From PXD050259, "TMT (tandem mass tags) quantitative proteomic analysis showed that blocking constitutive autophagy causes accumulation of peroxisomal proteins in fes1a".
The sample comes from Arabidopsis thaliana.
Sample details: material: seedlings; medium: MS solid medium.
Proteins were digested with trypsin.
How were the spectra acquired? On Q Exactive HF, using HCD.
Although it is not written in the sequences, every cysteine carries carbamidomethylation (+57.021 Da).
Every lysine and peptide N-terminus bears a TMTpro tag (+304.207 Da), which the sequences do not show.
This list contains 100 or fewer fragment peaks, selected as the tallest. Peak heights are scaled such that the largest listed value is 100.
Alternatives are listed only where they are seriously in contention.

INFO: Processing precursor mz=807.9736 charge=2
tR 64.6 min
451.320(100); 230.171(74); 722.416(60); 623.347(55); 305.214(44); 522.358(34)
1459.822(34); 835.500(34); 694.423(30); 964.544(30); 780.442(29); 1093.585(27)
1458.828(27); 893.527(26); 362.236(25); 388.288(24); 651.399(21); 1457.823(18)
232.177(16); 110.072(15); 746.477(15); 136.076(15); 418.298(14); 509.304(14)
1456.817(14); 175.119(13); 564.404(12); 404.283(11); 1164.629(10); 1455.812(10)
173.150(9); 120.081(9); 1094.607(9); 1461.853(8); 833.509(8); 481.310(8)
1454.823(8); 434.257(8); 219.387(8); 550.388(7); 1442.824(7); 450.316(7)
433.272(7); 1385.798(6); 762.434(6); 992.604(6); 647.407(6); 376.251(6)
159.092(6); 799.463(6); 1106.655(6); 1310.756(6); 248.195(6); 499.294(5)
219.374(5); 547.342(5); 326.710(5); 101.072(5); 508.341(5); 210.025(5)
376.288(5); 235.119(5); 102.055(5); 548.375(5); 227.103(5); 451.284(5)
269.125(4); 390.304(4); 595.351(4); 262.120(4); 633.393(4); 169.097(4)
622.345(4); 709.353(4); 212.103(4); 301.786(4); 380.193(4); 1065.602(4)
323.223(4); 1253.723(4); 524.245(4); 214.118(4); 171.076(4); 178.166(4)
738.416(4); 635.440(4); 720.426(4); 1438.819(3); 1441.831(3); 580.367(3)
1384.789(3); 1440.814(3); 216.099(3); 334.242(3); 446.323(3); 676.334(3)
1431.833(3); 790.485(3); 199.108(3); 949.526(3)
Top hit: GFNVIEEAK
Estimated probability: 99%
Next best: n/a
Modifications: only the fixed ones | Precursor mass error: +3.2 ppm | Bonds covered: 8 of 8 | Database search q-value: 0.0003 | Protein match: Peroxidase 70 (PER70, Q9FMI7) | Position in protein: 104-112 | Protein's organism: Arabidopsis thaliana | Neutral mass: 1613.933 Da
Peak labels:
y1: 451.320
y2: 522.358
y3: 651.399
y4: 780.442
y5: 893.527
y6: 992.604
b1: 362.236
b2: 509.304
b3: 623.347
b4: 722.416
b5: 835.500
b6: 964.544
b7: 1093.585
b8: 1164.629
y3-H2O: 633.393
y4-H2O: 762.434
a1: 334.242
a2: 481.310
a3: 595.351
a4: 694.423
precursor-NH3²⁺: 799.463
internal-NV: 214.118
internal-FN: 262.120
imm E: 102.055
imm F: 120.081
intact tag: 305.214